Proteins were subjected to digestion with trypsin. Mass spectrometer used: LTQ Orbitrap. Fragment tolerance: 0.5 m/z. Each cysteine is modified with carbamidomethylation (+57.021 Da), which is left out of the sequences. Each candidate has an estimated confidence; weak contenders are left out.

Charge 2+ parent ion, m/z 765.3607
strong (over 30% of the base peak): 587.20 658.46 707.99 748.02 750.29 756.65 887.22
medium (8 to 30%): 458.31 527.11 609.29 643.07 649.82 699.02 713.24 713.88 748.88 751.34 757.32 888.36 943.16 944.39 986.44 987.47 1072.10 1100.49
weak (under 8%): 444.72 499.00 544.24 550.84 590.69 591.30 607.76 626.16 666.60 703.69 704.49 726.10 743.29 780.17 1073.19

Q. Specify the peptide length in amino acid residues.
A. Residues: 12.

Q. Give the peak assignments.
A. y3 = 458.31, b5-17 = 527.11, b5 = 544.24, y8^2+ = 550.84, y4 = 587.20, y9^2+ = 607.76, b6-17 = 626.16, b6 = 643.07, y10^2+ = 658.46, y11^2+ = 707.99, y5 = 750.29, y5 isotope = 751.34, precursor-18^2+ = 756.65, b7 = 780.17, y6 = 887.22, y6 isotope = 888.36, b8 = 943.16, y7 = 986.44, y7 isotope = 987.47, y8 = 1100.49

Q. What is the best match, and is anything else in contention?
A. {"DVTNNVHYENYR(+6)": "99%"}

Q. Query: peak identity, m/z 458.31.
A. The ion observed at m/z 458.31 is y3. It represents the last 3 residues (NYR), charge 1+.

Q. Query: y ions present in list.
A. y3, y4, y5, y6, y7, y8, y9, y10 and y11.

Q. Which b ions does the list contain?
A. b5, b6, b7 and b8.

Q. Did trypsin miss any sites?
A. There are none.